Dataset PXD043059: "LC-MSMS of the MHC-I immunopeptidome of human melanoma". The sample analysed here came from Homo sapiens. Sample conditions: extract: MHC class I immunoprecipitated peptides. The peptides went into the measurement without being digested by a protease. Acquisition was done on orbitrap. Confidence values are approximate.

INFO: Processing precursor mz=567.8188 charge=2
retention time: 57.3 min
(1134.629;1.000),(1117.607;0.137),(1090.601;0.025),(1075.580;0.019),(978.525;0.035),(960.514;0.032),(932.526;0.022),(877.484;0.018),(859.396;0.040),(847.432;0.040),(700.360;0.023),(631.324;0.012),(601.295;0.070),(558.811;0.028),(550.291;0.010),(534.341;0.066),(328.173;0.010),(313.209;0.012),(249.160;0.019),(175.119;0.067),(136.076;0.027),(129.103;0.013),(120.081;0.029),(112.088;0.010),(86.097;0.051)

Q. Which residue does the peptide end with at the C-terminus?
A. R, arginine.

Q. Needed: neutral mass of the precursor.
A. A neutral mass of 1133.623 Da follows from (m/z − 1.00728) × 2.

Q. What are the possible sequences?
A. RTVEDVFLR (prob. 99%)

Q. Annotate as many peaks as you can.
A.
86.097,imm L/I
112.088,imm R-NH3
120.081,imm F
175.119,y1+
534.341,y4+
558.811,parent-H2O++
601.295,b5+
700.360,b6+
847.432,b7+
877.484,y7+
932.526,a8+
960.514,b8+
978.525,y8+
1134.629,parent+

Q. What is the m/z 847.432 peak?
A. m/z 847.432 is labelled b7+, which refers to the first 7 residues (RTVEDVF), charge 1+.

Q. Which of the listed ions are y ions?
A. y1, y4, y7 and y8.